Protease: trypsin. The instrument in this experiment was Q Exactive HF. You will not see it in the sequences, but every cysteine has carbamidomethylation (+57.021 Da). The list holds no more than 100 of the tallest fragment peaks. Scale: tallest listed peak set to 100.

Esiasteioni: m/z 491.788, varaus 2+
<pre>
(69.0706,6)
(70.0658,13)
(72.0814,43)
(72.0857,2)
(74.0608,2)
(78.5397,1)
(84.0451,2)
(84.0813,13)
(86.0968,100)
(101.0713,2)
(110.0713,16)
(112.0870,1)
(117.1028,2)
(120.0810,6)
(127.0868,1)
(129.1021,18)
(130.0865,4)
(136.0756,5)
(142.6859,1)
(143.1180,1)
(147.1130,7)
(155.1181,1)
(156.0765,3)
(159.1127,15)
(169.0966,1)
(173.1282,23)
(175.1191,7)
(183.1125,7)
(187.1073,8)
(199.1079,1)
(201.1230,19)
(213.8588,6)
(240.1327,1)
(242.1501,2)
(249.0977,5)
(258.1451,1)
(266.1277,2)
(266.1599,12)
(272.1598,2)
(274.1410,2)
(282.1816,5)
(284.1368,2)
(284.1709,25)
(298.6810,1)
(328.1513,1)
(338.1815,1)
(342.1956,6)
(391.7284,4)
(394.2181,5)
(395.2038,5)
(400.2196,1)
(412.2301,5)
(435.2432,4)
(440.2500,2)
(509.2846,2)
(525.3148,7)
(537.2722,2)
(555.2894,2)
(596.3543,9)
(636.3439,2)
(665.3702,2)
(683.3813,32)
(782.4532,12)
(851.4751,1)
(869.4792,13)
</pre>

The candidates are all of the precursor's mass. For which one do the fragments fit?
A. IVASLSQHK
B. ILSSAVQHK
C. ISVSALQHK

Pick C, ISVSALQHK. Tally of matched b and y ions: 5 for A, 5 for B and 13 for C.

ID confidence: 99%
Fragment assignments:
mz,ion
86.0968,Imm-L/I
72.0814,Imm-V
683.3813,y6+
284.1709,y2+
173.1282,a2+
201.1230,b2+
129.1021,y1-H2O+
110.0713,Imm-H
159.1127,int(SV-CO)
869.4792,y8+
84.0813,Imm-K-NH3
782.4532,y7+
266.1599,y2-H2O+
596.3543,y5+
187.1073,int(SV)
183.1125,b2-H2O+
525.3148,y4+
147.1130,y1+
342.1956,y6++
412.2301,y3+
395.2038,y3-NH3+
394.2181,y3-H2O+
282.1816,b3-H2O+
391.7284,y7++
435.2432,y8++
130.0865,y1-NH3+
84.0451,Imm-Q-NH3
665.3702,y6-H2O+
242.1501,int(LQ)
274.1410,int(SVS)
440.2500,b5-H2O+
101.0713,Imm-Q
272.1598,int(SAL)
400.2196,int(SALQ)
851.4751,y8-H2O+
258.1451,int(VSA)
240.1327,int(VSA-H2O)
298.6810,y5++
169.0966,int(SV-H2O)